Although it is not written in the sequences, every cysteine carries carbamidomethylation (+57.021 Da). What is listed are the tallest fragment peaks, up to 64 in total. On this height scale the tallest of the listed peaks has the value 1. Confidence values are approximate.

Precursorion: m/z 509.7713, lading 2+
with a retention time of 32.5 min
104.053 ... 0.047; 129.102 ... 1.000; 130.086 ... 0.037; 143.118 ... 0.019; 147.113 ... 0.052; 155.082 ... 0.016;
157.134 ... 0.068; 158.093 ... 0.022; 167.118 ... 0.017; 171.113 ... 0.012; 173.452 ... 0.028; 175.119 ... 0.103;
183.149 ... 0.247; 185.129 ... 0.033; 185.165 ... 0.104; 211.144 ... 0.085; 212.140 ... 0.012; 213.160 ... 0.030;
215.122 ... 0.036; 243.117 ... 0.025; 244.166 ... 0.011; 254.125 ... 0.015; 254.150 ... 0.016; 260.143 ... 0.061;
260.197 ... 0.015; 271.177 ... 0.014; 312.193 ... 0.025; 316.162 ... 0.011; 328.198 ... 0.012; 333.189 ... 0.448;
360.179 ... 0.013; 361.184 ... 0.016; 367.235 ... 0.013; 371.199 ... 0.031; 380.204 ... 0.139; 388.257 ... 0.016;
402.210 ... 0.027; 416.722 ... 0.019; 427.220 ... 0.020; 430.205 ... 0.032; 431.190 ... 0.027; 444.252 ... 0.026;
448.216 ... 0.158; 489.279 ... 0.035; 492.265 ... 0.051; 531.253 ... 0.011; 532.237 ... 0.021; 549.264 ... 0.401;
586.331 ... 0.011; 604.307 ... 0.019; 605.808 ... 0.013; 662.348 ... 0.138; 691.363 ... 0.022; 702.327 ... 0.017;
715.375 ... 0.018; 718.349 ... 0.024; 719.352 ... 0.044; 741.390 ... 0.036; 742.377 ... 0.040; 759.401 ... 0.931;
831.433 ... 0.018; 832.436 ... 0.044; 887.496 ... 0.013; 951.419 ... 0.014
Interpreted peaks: 175.119 y1+; 333.189 y3+; 448.216 y4+; 549.264 y5+; 662.348 y6+; 759.401 y7+; 380.204 y7++; 887.496 y8+; 444.252 y8++; 260.143 b2+; 158.093 y1-NH3+; 316.162 y3-NH3+; 430.205 y4-H2O+; 431.190 y4-NH3+; 531.253 y5-H2O+; 532.237 y5-NH3+; 741.390 y7-H2O+; 742.377 y7-NH3+; 371.199 y7-H2O++; 243.117 b2-NH3+; 183.149 PI-CO internal; 211.144 PI internal; 312.193 PIT internal; 427.220 PITN(deam) internal; 104.053 imm. M
Candidate: MKPITN(deam)GTR
Probability: 99%
Modified residues: deamidation on N6
Error: +0.3 ppm
Bonds covered: 7 of 8
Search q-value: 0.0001
Residues whose order the peaks leave open: G7-T8

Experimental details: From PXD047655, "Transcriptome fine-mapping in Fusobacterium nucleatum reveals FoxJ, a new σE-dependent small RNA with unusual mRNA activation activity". organism=Fusobacterium nucleatum subsp. nucleatum ATCC 23726. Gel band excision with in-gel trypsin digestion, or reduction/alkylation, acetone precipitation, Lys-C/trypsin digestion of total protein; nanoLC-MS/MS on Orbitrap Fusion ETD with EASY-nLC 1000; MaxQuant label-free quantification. Experimental condition: strain: ATCC 23726; material: cells; genome: NZ_CP028109.1. enzyme=trypsin. For these measurements the instrument was Orbitrap Fusion and fragmentation was done by HCD.